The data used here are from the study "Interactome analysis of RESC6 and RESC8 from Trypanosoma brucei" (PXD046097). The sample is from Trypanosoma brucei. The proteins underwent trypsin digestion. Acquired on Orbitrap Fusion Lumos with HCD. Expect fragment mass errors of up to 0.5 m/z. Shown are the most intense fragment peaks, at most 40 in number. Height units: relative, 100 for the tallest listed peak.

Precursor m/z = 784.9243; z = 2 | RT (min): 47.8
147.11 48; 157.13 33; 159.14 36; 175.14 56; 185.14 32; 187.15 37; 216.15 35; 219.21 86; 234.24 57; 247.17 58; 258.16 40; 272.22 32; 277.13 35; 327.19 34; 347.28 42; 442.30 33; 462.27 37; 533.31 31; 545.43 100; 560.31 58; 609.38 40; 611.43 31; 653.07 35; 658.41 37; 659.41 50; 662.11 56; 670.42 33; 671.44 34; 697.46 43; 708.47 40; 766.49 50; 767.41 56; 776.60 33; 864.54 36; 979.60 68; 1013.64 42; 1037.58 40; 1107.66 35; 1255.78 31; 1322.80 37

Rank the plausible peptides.
FVTNKDGVVFDLSK 0.99

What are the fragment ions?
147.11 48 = y1; 157.13 33 = ?; 159.14 36 = ?; 175.14 56 = ?; 185.14 32 = ?; 187.15 37 = ?; 216.15 35 = ?; 219.21 86 = a2; 234.24 57 = y2; 247.17 58 = b2; 258.16 40 = ?; 272.22 32 = ?; 277.13 35 = ?; 327.19 34 = ?; 347.28 42 = y3; 442.30 33 = ?; 462.27 37 = y4 or b4; 533.31 31 = ?; 545.43 100 = ?; 560.31 58 = ?; 609.38 40 = y5; 611.43 31 = y11²⁺; 653.07 35 = ?; 658.41 37 = ?; 659.41 50 = ?; 662.11 56 = y12²⁺; 670.42 33 = ?; 671.44 34 = ?; 697.46 43 = ?; 708.47 40 = y6; 766.49 50 = ?; 767.41 56 = ?; 776.60 33 = ?; 864.54 36 = y8; 979.60 68 = y9; 1013.64 42 = ?; 1037.58 40 = ?; 1107.66 35 = y10; 1255.78 31 = ?; 1322.80 37 = y12

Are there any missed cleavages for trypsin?
1, after K5.